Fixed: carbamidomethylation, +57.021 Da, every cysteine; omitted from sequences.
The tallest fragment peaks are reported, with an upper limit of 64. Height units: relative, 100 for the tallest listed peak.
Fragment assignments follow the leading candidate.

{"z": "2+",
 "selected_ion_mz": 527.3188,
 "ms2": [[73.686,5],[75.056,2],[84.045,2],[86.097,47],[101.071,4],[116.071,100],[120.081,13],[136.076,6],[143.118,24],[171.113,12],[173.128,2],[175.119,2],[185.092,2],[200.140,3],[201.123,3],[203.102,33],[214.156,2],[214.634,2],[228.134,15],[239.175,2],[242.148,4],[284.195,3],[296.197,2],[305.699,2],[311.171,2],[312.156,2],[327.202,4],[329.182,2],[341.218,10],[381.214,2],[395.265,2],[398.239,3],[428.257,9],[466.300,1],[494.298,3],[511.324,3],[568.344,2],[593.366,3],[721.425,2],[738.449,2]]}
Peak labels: 116.071 (y1); 203.102 (y2); 171.113 (b2); 284.195 (b3); 398.239 (b4); 511.324 (b5); 738.449 (b7); 185.092 (y2-H2O); 381.214 (b4-NH3); 494.298 (b5-NH3); 593.366 (b6-NH3); 721.425 (b7-NH3); 143.118 (a2); 173.128 (internal-IS-CO); 200.140 (internal-LN-CO); 201.123 (internal-IS); 214.156 (internal-QI-CO); 228.134 (internal-LN); 242.148 (internal-QI); 311.171 (internal-QIS-H2O); 327.202 (internal-NLV); 329.182 (internal-QIS); 341.218 (internal-ILN); 84.045 (imm(Q-NH3)); 86.097 (imm(L/I)); 101.071 (imm(Q))
Possible sequences: {"GILNLVQISP": 0.99}
PTMs: none
Formula: C48H84N12O14
Calculated mass: 1052.6230 Da
Matched intensity: 85%
Backbone bonds with an ion: 7 of 9
Neutral mass: 1052.623 Da
Termini: one end was not made by the enzyme

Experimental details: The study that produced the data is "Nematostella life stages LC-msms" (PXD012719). The sample analysed here came from Nematostella vectensis. The protease used was trypsin. Instrument = Q Exactive. Processing: isotope clusters collapsed and converted to charge 1; other peaks left as measured.